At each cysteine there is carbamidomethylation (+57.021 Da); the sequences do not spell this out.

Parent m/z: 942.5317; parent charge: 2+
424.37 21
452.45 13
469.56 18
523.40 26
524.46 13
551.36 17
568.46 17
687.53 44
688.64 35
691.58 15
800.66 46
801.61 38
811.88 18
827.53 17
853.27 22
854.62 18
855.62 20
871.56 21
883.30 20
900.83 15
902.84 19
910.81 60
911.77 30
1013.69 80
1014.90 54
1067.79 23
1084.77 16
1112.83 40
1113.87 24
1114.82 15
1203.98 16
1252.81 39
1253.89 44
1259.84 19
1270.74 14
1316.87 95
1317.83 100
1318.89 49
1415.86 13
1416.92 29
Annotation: 687.53 y6; 800.66 y7; 1013.69 y9; 1112.83 y10; 1259.84 y11; 1316.87 y12; 1415.86 y13; 469.56 b5; 568.46 b6; 871.56 b9; 1084.77 b11; 452.45 b5-NH3; 551.36 b6-NH3; 854.62 b9-NH3; 1113.87 y10 13C
Best candidate: LAGLNVGM(+15.99)VNVINAEIIK
Estimated probability: 0.90
Modifications: oxidation on M8
Precursor error: -3.3 ppm
Backbone bonds with an ion: 7 of 17
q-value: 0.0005
Organism: Drosophila melanogaster
Measured neutral mass: 1883.049 Da
Order not fixed by the main ion series: L1-N5, N10-V11, N13-K18

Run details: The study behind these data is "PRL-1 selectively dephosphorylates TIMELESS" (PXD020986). The sample comes from Drosophila melanogaster. Conditions of this sample: strain: S2; material: cells, immunoprecipitated gel band. Proteins were subjected to digestion with trypsin. Fragmentation by CID; spectra measured on LTQ Orbitrap Elite. The fragment scans are low resolution (about ±0.5 m/z).